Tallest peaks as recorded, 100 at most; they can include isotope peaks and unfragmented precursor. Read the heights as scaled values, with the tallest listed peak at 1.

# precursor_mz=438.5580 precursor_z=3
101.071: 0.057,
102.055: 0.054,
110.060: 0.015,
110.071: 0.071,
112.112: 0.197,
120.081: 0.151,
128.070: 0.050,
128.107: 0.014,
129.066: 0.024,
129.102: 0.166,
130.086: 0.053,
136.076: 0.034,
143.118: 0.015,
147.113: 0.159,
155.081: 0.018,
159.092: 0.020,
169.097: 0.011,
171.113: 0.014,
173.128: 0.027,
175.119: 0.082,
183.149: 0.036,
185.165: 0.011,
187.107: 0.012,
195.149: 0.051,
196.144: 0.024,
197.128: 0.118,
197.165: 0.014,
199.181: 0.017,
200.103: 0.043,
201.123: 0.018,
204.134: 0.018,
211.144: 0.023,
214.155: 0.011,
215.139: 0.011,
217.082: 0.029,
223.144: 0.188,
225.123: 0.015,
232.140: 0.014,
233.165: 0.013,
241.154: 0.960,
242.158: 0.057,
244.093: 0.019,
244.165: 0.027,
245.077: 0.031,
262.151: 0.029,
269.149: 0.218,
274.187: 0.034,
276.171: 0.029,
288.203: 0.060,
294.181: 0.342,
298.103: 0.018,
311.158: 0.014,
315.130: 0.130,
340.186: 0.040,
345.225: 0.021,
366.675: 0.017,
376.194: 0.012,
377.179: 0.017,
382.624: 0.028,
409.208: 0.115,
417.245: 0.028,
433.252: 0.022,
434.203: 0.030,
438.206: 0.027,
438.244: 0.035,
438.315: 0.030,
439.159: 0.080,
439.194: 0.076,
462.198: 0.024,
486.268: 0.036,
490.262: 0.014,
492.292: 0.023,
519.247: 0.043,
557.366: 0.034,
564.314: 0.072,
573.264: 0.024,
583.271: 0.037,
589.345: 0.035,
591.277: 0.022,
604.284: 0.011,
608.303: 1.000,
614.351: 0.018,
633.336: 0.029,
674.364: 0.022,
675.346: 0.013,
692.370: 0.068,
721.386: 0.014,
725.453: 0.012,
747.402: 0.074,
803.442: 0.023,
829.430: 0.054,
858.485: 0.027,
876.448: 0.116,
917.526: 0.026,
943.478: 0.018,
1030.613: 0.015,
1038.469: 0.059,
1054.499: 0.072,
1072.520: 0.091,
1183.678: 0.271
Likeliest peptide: QLENHQFELR
Reliability: 90%
Mods: none
Precursor mass error: -0.2 ppm
Intensity explained: 14%
Bond coverage: 8 of 9
Peak assignments: a(1) at 101.071; imm. E at 102.055; imm. H at 110.071; imm. F at 120.081; y(1) at 175.119; a(2) at 214.155; b(2)-NH3 at 225.123; y(2) at 288.203; b(6)-H2O^2 at 366.675; y(3) at 417.245; y(4) at 564.314; b(5)-H2O at 604.284; y(5)-H2O at 674.364; y(5)-NH3 at 675.346; y(5) at 692.370; y(6) at 829.430; y(7) at 943.478; y(8)-H2O at 1054.499; y(8) at 1072.520

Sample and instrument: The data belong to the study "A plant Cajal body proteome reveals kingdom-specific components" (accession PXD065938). The biological source of the sample is Nicotiana benthamiana. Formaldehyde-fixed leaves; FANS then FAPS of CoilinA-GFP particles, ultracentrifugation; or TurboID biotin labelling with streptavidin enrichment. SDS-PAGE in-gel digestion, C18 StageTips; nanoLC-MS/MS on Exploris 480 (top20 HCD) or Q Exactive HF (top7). Sample details: material: leaf nuclear fractions and isolated Cajal bodies; extract: fluorescence-activated sorted nuclei and particles, crosslink reversed; method: label-free, Orbitrap Exploris 480, top20 HCD; pooled peak list. Proteins were proteolysed with trypsin. Charge deconvolution was applied to those fragments whose charge was readable.